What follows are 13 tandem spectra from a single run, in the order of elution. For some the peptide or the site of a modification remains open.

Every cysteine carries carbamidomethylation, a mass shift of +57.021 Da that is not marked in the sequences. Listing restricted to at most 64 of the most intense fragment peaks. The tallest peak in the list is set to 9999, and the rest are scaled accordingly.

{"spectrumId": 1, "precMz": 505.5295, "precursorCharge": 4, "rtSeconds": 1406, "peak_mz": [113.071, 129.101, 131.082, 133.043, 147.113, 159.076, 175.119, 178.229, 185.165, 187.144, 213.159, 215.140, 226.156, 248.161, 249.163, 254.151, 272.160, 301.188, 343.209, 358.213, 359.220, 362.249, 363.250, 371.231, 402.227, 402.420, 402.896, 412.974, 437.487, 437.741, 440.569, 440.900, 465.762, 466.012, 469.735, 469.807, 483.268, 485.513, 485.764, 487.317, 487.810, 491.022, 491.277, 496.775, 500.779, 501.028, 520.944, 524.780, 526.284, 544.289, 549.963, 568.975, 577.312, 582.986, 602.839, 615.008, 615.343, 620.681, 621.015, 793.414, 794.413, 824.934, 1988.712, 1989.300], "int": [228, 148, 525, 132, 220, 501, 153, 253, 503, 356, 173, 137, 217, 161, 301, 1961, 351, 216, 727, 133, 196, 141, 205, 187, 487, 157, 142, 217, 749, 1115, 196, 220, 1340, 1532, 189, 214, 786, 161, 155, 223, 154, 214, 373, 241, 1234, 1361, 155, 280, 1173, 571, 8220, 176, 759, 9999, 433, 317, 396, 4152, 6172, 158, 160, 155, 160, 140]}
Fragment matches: 131.082 = a2, 159.076 = b2, 175.119 = y1, 185.165 = internal-IV-CO, 187.144 = internal-TI-CO, 213.159 = internal-IV, 215.140 = internal-TI, 254.151 = b3-H2O, 272.160 = b3, 343.209 = y6++, 371.231 = b4, 402.227 = y10+++, 437.487 = y15++++, 437.741 = y15++++ M+1, 440.569 = y11+++, 440.900 = y11+++ M+1, 465.762 = y16++++, 466.012 = y16++++ M+1, 483.268 = y12+++, 485.764 = b9++, 491.022 = y17++++, 491.277 = y17++++ M+1, 500.779 = p-H2O++++, 501.028 = p-NH3++++, 524.780 = y9++, 526.284 = y13+++, 549.963 = b15+++, 582.986 = y15+++, 602.839 = y10++, 620.681 = y16+++, 621.015 = y16+++ M+1
Sequence: GTIVAEKDRPHEGTRPVR via the M+1 peak (very strong)

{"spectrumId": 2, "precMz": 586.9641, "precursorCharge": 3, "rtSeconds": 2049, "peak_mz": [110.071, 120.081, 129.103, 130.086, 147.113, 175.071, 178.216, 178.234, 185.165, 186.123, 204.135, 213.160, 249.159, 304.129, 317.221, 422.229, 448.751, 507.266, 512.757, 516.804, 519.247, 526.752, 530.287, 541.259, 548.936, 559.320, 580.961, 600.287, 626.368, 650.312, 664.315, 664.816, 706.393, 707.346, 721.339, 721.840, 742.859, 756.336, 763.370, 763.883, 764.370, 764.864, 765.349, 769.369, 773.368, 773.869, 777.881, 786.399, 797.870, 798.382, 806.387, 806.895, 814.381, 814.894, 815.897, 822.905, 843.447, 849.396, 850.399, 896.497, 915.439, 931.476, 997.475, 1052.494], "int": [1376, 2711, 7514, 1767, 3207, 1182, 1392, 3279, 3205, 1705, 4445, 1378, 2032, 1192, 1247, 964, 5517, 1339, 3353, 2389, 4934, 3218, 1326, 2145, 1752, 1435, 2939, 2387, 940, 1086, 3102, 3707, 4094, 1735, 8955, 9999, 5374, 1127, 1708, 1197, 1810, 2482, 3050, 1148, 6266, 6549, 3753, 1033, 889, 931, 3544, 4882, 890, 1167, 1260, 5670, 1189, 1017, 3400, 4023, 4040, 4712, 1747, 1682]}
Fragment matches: 110.071 = imm(H), 120.081 = imm(F), 129.103 = y1-H2O, 130.086 = y1-NH3, 147.113 = y1, 185.165 = a2, 186.123 = y2-H2O, 204.135 = y2, 213.160 = b2, 249.159 = b4++, 317.221 = y3, 422.229 = y7++, 526.752 = b8++, 548.936 = y13+++, 559.320 = y5, 580.961 = p-NH3+++, 600.287 = b9++, 626.368 = b5, 664.315 = b10++, 664.816 = b10++ M+1, 706.393 = y6, 721.339 = b11++, 721.840 = b11++ M+1, 764.370 = y12-H2O++, 764.864 = y12-NH3++, 769.369 = b6-NH3, 773.368 = y12++, 773.869 = y12++ M+1, 777.881 = b12++, 786.399 = b6, 797.870 = b13-NH3++, 806.387 = b13++, 806.895 = b13++ M+1, 814.381 = y13-NH3++, 822.905 = y13++, 843.447 = y7, 915.439 = b7, 1052.494 = b8
Sequence: IVQRECEHFQNLGK via the M+1 peak (very strong)

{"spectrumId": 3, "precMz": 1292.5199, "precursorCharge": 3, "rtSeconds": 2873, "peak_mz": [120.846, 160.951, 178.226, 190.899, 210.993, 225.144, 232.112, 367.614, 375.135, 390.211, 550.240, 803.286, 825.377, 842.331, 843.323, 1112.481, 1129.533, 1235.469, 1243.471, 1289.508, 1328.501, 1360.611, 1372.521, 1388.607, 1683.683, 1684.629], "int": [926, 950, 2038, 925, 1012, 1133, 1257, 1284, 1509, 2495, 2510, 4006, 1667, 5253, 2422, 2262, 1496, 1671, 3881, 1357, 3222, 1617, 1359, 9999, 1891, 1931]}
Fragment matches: 232.112 = a2, 375.135 = b3, 390.211 = y4, 550.240 = y5, 825.377 = y7, 842.331 = y15++, 1112.481 = b10-NH3, 1243.471 = y22++, 1328.501 = y12, 1360.611 = a12, 1388.607 = b12
Sequence: CVDAVGDRQQCVPTEACEDPEEGCGNDFQCGTGR via the M+2 peak (weak)

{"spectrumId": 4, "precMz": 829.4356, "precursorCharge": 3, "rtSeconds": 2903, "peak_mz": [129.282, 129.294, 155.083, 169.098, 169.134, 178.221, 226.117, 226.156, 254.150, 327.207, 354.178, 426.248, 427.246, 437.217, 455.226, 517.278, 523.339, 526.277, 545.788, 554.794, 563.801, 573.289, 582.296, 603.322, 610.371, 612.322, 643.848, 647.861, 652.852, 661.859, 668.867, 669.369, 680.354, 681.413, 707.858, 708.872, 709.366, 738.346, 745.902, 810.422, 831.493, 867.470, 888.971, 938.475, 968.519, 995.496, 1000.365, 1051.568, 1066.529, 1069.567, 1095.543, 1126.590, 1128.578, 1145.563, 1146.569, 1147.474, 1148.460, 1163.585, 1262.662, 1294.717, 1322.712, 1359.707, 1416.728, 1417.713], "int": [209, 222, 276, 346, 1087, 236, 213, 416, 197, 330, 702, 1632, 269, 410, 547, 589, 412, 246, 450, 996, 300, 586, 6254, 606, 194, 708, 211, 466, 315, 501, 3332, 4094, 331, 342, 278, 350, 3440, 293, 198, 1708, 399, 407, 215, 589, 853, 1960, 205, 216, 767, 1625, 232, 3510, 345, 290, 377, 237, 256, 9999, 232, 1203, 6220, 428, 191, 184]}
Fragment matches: 155.083 = internal-GP, 169.098 = internal-PA, 254.150 = internal-GPV, 354.178 = internal-PAGQ, 426.248 = y4, 455.226 = internal-PAGQT, 523.339 = b5, 526.277 = b11-H2O++, 554.794 = b12-H2O++, 563.801 = b12++, 573.289 = y12-H2O++, 582.296 = y12++, 603.322 = b13-H2O++, 610.371 = b6, 652.852 = b14-H2O++, 661.859 = b14++, 680.354 = y14++, 681.413 = b7, 708.872 = y15++, 709.366 = y7, 745.902 = b16++, 810.422 = y8, 867.470 = b9, 888.971 = b19++, 938.475 = y9, 968.519 = b10, 995.496 = y10, 1051.568 = b11-H2O, 1066.529 = y11, 1069.567 = b11, 1126.590 = b12, 1145.563 = y12-H2O, 1146.569 = y12-NH3, 1163.585 = y12, 1262.662 = y13, 1294.717 = a14, 1322.712 = b14, 1359.707 = y14, 1416.728 = y15
Sequence: RLGPVSAEGTTGPVPAGQTPGEPGPR via the M+1 peak (very strong)

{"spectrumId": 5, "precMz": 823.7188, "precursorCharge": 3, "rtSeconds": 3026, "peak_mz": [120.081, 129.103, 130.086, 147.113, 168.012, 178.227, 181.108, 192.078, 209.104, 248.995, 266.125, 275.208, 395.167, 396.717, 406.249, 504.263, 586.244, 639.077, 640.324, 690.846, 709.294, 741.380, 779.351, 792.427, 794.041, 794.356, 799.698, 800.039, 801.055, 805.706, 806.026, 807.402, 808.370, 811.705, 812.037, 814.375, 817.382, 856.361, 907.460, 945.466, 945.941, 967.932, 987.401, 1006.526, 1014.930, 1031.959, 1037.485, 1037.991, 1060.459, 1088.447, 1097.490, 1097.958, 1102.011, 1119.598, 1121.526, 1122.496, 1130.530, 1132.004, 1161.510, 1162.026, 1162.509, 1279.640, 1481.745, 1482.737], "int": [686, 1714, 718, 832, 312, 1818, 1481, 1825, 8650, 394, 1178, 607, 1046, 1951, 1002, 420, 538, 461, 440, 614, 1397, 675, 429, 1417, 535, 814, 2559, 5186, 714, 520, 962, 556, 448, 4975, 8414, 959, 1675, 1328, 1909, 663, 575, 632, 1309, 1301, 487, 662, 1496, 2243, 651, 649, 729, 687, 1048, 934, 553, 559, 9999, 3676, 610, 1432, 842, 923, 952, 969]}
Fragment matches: 120.081 = imm(F), 129.103 = y1-H2O, 130.086 = y1-NH3, 147.113 = y1, 181.108 = a2, 209.104 = b2, 266.125 = b3, 275.208 = y2, 395.167 = b4, 396.717 = y6++, 406.249 = y3, 586.244 = b11-H2O++, 640.324 = y10++, 690.846 = y11++, 709.294 = b7, 741.380 = y12++, 792.427 = y6, 799.698 = y20+++, 800.039 = y20+++ M+1, 817.382 = p-H2O+++, 856.361 = b8, 907.460 = y7, 987.401 = b9, 1006.526 = y8, 1031.959 = b18++, 1037.485 = y17++, 1037.991 = y17++ M+1, 1060.459 = a10, 1088.447 = b10, 1102.011 = y18++, 1119.598 = y9, 1121.526 = y19-H2O++, 1130.530 = y19++, 1161.510 = b20++, 1279.640 = y10, 1481.745 = y12, 1482.737 = y12 M+1
Sequence: AHGEGQEFMTTCLVDKEEMKK via the M+1 peak (very strong)

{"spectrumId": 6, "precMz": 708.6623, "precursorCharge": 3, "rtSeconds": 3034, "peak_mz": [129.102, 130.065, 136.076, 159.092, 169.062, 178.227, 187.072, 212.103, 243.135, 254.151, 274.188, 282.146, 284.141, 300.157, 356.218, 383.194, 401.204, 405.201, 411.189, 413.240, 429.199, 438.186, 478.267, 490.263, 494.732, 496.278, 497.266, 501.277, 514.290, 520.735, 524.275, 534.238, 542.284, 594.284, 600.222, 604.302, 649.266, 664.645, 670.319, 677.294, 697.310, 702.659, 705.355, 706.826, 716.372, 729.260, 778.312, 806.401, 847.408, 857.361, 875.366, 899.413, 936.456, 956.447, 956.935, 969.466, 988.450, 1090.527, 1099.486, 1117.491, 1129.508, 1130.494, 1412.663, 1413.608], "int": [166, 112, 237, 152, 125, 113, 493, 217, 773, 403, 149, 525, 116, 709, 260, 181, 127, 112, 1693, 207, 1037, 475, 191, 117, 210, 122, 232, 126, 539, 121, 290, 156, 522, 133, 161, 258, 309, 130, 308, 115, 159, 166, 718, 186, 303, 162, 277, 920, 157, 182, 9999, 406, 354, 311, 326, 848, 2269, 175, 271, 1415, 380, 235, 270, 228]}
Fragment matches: 136.076 = imm(Y), 159.092 = imm(W), 212.103 = b2, 274.188 = y2, 490.263 = y4, 604.302 = y5, 702.659 = p-NH3+++, 705.355 = y6, 706.826 = y11++, 806.401 = y7, 899.413 = y15++, 956.447 = y16++, 969.466 = y8, 1129.508 = y9
Sequence: NPNGEKAPWCYTTNSEVR via the M+1 peak (strong)

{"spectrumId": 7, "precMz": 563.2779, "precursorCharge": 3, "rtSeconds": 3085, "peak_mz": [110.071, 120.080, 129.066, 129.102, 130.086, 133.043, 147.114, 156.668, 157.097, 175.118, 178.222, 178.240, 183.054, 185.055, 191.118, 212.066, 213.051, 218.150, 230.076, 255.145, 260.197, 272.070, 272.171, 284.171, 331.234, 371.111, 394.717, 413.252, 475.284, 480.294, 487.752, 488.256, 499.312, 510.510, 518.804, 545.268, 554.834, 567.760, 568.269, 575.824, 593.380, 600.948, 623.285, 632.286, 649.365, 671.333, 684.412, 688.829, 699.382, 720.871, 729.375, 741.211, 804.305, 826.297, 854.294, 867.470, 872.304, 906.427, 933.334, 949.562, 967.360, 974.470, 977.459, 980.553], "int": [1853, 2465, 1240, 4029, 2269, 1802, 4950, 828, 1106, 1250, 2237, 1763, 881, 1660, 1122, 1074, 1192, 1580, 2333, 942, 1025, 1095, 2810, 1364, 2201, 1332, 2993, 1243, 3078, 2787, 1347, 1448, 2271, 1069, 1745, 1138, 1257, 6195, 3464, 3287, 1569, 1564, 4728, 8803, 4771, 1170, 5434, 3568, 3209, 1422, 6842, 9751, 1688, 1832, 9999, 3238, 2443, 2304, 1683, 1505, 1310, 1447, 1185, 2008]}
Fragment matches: 110.071 = imm(H), 120.080 = imm(F), 129.102 = y1-H2O, 130.086 = y1-NH3, 133.043 = imm(C(cam)), 147.114 = y1, 212.066 = b2-H2O, 213.051 = b2-NH3, 230.076 = b2, 284.171 = y2, 475.284 = y8++, 480.294 = y4, 518.804 = y9++, 575.824 = y10++, 593.380 = y5, 649.365 = y11++, 720.871 = y12-NH3++, 729.375 = y12++, 949.562 = y8
Sequence: DNCFNSPMKLPVHK via the M+1 peak (very strong)

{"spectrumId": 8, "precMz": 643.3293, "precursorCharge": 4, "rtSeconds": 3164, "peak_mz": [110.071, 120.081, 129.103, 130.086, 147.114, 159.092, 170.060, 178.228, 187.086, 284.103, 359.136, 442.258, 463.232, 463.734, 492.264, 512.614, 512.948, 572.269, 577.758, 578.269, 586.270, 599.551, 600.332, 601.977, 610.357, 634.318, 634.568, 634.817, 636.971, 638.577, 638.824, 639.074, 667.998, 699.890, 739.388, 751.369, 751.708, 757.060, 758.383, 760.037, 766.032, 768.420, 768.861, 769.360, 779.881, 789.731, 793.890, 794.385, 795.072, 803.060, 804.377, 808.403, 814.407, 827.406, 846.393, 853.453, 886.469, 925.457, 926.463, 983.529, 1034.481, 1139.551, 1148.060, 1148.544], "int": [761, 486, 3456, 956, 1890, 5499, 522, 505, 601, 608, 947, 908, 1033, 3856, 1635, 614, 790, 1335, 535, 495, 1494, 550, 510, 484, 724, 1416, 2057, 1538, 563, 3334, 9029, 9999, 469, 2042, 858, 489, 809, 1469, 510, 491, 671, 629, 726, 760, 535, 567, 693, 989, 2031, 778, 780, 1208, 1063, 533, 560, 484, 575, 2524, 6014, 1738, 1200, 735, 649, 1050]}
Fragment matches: 110.071 = imm(H), 120.081 = imm(F), 129.103 = y1-H2O, 130.086 = y1-NH3, 147.114 = y1, 159.092 = imm(W), 284.103 = b2-NH3, 492.264 = y8++, 512.614 = y13+++, 512.948 = y13+++ M+1, 577.758 = b9-NH3++, 586.270 = b9++, 610.357 = y5, 638.577 = p-H2O++++, 638.824 = p-NH3++++, 639.074 = p-NH3++++ M+1, 699.890 = y12++, 739.388 = y6, 757.060 = y19+++, 768.420 = y13++, 793.890 = b13++, 794.385 = b13++ M+1, 795.072 = y20+++, 808.403 = b20+++, 846.393 = b6, 853.453 = y15-H2O++, 886.469 = y7, 983.529 = y8, 1034.481 = b8, 1139.551 = b19-NH3++, 1148.060 = b19++
Sequence: WNYRPESTHLSSKPFETSFKK via the M+1 peak (very strong)

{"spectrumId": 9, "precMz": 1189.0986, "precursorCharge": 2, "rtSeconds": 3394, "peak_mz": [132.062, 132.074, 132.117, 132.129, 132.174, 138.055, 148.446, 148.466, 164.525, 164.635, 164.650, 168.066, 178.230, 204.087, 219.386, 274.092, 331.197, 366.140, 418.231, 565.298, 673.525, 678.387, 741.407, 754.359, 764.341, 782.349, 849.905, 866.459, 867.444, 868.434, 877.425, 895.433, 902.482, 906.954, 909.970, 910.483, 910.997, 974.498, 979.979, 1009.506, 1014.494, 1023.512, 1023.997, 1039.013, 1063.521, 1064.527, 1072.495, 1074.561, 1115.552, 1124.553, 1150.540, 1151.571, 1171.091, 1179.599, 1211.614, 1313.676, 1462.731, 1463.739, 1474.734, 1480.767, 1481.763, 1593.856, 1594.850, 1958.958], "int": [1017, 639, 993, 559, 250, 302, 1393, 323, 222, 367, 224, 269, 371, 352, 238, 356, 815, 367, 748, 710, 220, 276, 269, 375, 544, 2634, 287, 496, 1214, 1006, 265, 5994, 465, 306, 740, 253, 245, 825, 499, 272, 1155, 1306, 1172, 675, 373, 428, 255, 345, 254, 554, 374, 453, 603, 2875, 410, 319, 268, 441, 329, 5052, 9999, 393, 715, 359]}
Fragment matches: 331.197 = y3, 418.231 = y4, 565.298 = y5, 678.387 = y6, 754.359 = a6, 764.341 = b6-H2O, 782.349 = b6, 867.444 = a7, 877.425 = b7-H2O, 895.433 = b7, 902.482 = y8, 1063.521 = b9, 1064.527 = b9 M+1, 1074.561 = y10, 1179.599 = p-NH3++, 1211.614 = y11, 1462.731 = y14-H2O, 1463.739 = y14-NH3, 1480.767 = y14, 1481.763 = y14 M+1, 1593.856 = y15, 1594.850 = y15 M+1
Sequence: WLEESHIPATHTASHIFSPSK via the M+2 peak (very strong)

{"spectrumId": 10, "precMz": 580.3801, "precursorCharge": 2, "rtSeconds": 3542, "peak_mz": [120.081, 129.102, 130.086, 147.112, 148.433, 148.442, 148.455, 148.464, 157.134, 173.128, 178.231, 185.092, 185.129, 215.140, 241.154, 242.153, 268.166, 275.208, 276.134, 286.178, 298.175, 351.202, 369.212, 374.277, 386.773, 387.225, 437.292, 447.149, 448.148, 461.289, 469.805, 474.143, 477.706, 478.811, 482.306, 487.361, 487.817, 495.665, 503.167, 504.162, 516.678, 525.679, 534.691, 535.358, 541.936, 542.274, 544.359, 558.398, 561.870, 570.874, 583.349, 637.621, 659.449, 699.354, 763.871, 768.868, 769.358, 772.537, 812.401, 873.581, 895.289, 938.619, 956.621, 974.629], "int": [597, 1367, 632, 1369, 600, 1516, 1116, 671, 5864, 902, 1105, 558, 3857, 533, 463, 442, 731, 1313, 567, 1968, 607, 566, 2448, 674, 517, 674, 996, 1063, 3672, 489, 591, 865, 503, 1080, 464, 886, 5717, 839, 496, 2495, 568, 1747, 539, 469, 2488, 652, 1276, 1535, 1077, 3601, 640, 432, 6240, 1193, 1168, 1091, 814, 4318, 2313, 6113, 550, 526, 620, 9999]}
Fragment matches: 129.102 = y1-H2O, 130.086 = y1-NH3, 147.112 = y1, 157.134 = a2, 185.129 = b2, 215.140 = internal-LT, 268.166 = b3-H2O, 275.208 = y2, 286.178 = b3, 369.212 = b4-H2O, 374.277 = y3, 386.773 = y7++, 387.225 = b4, 437.292 = y8++, 478.811 = y9-H2O++, 487.361 = y4, 487.817 = y9++, 535.358 = y10-H2O++, 544.359 = y10++, 558.398 = y5, 570.874 = p-H2O++, 583.349 = b6-H2O, 659.449 = y6, 772.537 = y7, 873.581 = y8, 956.621 = y9-H2O, 974.629 = y9
Sequence: ALTTITALVKK via the M+1 peak (very strong)

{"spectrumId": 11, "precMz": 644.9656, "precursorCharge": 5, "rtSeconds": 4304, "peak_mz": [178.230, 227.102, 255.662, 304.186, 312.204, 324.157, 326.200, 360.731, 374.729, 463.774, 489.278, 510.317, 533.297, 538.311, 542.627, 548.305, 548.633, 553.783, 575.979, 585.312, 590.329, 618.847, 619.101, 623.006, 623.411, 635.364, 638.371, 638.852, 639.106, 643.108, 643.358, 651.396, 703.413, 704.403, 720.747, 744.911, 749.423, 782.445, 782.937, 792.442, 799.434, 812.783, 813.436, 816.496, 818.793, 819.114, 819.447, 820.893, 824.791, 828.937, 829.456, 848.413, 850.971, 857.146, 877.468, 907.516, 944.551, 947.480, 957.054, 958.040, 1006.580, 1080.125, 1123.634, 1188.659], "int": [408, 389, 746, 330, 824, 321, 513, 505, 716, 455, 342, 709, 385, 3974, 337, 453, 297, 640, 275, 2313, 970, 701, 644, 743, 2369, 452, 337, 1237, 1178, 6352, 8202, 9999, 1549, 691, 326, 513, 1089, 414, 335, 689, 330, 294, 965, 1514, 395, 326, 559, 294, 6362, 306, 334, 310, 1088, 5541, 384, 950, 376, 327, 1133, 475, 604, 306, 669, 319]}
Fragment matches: 227.102 = internal-PE, 324.157 = internal-PPE, 326.200 = b6++, 374.729 = b7++, 463.774 = y8-H2O++, 489.278 = y4, 510.317 = a5, 538.311 = b5, 590.329 = y5, 638.371 = y16+++, 651.396 = b6, 703.413 = y6, 749.423 = y19+++, 782.445 = y13++, 792.442 = y20+++, 816.496 = y7, 824.791 = y21+++, 850.971 = y14++, 857.146 = y22+++, 907.516 = y15++, 944.551 = y8, 957.054 = y16++, 1006.580 = y17++, 1080.125 = y18++, 1123.634 = y19++
Sequence: NRGPILPPESFVVLHRPTQHQILTNLSR via the M+1 peak (very strong)

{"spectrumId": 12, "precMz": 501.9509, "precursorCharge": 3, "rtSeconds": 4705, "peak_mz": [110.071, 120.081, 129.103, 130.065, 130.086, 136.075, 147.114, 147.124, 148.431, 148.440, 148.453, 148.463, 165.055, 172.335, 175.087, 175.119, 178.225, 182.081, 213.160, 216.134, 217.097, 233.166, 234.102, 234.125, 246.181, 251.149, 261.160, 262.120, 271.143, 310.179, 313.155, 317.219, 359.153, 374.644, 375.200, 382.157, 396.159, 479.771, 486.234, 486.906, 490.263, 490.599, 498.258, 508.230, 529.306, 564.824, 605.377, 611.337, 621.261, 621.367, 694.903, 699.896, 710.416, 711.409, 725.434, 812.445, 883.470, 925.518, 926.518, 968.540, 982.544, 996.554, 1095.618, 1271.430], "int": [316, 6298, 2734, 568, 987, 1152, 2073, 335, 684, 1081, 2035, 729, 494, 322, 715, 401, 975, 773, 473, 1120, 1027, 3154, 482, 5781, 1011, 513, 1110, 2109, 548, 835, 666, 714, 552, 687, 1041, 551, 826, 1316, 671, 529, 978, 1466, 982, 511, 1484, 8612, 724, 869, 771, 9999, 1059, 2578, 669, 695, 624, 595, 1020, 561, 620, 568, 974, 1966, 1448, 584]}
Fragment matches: 120.081 = imm(F), 129.103 = y1-H2O, 130.086 = y1-NH3, 147.114 = y1, 213.160 = internal-VL, 233.166 = internal-FL-CO, 234.125 = a2, 246.181 = y2, 261.160 = internal-FL, 262.120 = b2, 317.219 = y3, 375.200 = b3, 479.771 = y9++, 529.306 = y10++, 564.824 = y11++, 621.367 = y12++, 694.903 = y13++, 968.540 = b9-H2O
Sequence: NFLAVLRGDAEAVK via the M+1 peak (very strong)

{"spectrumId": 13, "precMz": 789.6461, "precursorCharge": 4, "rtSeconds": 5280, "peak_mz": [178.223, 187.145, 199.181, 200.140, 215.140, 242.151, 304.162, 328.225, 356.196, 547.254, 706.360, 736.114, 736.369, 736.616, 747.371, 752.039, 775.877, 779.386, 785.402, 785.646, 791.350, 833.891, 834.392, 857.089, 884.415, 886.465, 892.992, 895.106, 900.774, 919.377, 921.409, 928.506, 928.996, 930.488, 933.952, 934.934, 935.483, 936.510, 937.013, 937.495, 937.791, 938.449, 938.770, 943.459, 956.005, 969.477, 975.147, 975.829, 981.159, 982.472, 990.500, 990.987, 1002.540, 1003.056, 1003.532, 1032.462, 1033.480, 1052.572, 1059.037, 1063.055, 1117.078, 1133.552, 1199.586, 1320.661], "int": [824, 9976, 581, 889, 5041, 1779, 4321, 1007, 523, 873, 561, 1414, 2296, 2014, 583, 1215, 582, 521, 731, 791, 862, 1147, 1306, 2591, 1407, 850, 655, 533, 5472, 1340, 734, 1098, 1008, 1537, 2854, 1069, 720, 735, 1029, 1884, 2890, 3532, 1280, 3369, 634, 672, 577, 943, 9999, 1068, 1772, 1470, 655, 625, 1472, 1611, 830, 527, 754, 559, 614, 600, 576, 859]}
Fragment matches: none
Sequence: unidentified

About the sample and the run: Digestion enzyme: trypsin. Fragmentation: HCD; instrument: Orbitrap Fusion Lumos.